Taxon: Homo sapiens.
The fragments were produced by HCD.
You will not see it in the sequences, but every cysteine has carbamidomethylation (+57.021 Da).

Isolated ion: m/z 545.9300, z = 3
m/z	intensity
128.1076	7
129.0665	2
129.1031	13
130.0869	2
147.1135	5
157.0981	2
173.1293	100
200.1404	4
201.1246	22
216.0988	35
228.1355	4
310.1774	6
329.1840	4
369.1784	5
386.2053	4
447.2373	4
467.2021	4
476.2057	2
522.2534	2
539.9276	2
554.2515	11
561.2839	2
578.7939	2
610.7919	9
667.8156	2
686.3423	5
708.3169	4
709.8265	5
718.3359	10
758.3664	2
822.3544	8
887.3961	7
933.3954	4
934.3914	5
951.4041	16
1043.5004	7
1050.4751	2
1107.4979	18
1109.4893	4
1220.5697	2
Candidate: TVTNLGVENM[Oxidation]NHYK (high)
Monoisotopic mass: 1634.7723 Da; Mass error: -2.5 ppm; Explained intensity: 92%; Bonds covered: 12 of 13; Protein match: Tyrosine-protein phosphatase non-receptor type 9 (PTPN9, P43378); Location: 430-443; Taxon: Homo sapiens; Precursor neutral mass: 1634.768 Da; Order taken from the database: T1-V2
What each peak is: 147.1135 y1; 310.1774 y2; 447.2373 y3; 561.2839 y4; 708.3169 y5; 822.3544 y6; 951.4041 y7; 476.2057 y7²⁺; 1050.4751 y8; 1107.4979 y9; 554.2515 y9²⁺; 1220.5697 y10; 610.7919 y10²⁺; 667.8156 y11²⁺; 718.3359 y12²⁺; 201.1246 b2; 129.1031 y1-H2O; 130.0869 y1-NH3; 758.3664 y6-CH4SO; 933.3954 y7-H2O; 467.2021 y7-H2O²⁺; 1043.5004 y9-CH4SO; 522.2534 y9-CH4SO²⁺; 578.7939 y10-CH4SO²⁺; 686.3423 y12-CH4SO²⁺; 709.8265 y12-NH3²⁺; 173.1293 a2; 539.9276 precursor-H2O³⁺; 157.0981 internal GV; 200.1404 internal NL-CO; 216.0988 internal TN; 228.1355 internal NL; 329.1840 internal TNL; 386.2053 internal TNLG